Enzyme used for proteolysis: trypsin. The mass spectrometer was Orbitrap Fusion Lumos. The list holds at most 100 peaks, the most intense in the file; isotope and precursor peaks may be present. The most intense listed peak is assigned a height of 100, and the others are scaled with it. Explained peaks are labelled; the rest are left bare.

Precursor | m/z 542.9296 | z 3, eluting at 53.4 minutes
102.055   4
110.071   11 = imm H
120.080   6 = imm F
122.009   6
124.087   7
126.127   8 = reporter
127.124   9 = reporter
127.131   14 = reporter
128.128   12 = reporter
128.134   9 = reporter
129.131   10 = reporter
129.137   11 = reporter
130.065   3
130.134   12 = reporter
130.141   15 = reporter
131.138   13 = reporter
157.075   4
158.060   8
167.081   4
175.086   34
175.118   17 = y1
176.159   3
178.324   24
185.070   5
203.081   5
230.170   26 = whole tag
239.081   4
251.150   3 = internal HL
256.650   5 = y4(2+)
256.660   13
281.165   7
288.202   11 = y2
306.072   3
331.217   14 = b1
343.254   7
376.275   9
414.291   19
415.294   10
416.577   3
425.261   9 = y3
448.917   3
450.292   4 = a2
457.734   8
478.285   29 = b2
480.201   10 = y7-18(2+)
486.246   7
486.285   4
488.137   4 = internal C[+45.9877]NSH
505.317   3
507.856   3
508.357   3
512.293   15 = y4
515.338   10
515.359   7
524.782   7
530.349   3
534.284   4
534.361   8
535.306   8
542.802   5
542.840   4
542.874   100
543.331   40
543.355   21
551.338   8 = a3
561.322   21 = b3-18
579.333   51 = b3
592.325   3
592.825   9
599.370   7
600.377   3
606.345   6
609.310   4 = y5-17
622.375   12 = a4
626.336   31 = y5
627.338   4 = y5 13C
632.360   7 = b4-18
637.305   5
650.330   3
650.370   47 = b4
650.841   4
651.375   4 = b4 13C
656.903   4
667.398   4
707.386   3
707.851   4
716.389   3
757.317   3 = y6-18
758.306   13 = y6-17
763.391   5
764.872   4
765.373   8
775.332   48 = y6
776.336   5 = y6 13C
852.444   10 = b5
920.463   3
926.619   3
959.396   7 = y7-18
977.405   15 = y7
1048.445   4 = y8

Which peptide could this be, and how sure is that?
[+229.1629]-TFTAW[+15.9949]C[+45.9877]NSHLR (prob. 0.90)

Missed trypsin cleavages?
No missed sites.

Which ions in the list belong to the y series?
y1, y2, y3, y4, y5, y6, y7 and y8.